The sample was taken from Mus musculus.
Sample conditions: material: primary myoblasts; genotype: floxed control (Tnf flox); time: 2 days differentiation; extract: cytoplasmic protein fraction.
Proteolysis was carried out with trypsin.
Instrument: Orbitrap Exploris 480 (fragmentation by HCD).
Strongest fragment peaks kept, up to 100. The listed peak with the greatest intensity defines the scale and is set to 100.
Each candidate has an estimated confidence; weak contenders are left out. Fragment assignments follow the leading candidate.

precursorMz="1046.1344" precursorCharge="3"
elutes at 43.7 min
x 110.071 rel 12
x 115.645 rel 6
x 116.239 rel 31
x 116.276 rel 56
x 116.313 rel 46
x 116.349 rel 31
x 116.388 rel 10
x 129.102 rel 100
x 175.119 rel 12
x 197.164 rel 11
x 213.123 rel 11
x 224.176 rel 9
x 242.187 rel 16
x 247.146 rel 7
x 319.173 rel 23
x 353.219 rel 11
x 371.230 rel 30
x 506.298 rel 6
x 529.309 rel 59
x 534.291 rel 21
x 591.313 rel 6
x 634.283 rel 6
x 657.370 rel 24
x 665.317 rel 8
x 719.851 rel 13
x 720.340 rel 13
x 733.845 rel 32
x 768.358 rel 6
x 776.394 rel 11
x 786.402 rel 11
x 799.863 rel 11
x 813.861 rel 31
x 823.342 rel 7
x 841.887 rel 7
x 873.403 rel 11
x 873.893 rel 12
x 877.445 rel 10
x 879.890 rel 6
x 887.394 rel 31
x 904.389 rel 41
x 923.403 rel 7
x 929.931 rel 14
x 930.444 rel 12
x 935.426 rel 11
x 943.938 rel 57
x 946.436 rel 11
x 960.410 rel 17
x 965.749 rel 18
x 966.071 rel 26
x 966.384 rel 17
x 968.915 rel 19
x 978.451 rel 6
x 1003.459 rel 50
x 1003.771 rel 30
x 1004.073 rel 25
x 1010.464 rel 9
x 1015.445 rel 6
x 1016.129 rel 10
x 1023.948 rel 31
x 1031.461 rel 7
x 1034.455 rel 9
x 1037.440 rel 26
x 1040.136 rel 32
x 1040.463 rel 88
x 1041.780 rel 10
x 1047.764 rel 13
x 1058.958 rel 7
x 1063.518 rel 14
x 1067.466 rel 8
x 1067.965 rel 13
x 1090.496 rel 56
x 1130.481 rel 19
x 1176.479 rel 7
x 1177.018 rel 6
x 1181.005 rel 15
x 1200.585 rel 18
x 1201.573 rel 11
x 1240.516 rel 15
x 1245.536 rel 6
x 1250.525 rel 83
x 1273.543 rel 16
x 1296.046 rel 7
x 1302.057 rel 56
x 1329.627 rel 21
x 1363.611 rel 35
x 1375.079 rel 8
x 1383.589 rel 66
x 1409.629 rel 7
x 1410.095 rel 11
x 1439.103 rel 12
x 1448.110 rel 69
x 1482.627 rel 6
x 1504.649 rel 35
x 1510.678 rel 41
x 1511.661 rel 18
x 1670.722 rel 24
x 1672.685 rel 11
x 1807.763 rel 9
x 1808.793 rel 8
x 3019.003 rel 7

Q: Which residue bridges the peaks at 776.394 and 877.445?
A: Taking the difference yields 101.051, in agreement with threonine (T), residue mass 101.048.

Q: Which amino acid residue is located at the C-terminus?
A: It is arginine (R).

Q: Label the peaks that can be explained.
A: y_1 at 175.119 | y_3 at 319.173 | y_5 at 529.309 | y_6 at 657.370 | y_8 at 946.436 | y_9 at 1003.459 | y_10 at 1090.496 | y_11 at 1250.525 | y_12 at 1363.611 | y_13 at 1510.678 | y_14 at 1670.722 | y_15 at 1807.763 | y_15^2 at 904.389 | y_16^2 at 968.915 | y_17^2 at 1037.440 | y_18^2 at 1130.481 | y_19^2 at 1181.005 | y_21^2 at 1273.543 | y_22^2 at 1302.057 | y_23^2 at 1383.589 | y_24^2 at 1448.110 | y_25^2 at 1504.649 | b_2 at 242.187 | b_3 at 371.230 | b_4 at 534.291 | b_5 at 591.313 | b_7 at 776.394 | b_8 at 877.445 | b_9 at 1063.518 | b_10 at 1200.585 | b_11 at 1329.627 | b_11^2 at 665.317 | b_12^2 at 733.845 | b_13^2 at 813.861 | b_14^2 at 887.394 | b_15^2 at 943.938 | b_16^2 at 1023.948 | b_17^2 at 1067.466 | b_20^2 at 1240.516 | b_23^2 at 1409.629 | y_23-NH3^2 at 1375.079 | y_24-H2O^2 at 1439.103 | b_2-H2O at 224.176 | b_3-H2O at 353.219 | b_15-NH3^2 at 935.426 | b_16-NH3^2 at 1015.445 | b_17-NH3^2 at 1058.958 | b_21-NH3^2 at 1296.046 | a_4 at 506.298 | prec-H2O^3 at 1040.136 | prec-NH3^3 at 1040.463 | imm H at 110.071 | b_17^2 M+1 at 1067.965

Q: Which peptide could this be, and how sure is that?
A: KLEYGGQTWHEHC[Carbamidomethyl]FLC[Carbamidomethyl]SGC[Carbamidomethyl]EQPLGSR (99%)

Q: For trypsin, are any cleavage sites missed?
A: 1, namely after K1.

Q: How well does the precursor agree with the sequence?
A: Theoretical m/z = 1046.1323, thus error = +2.0 ppm.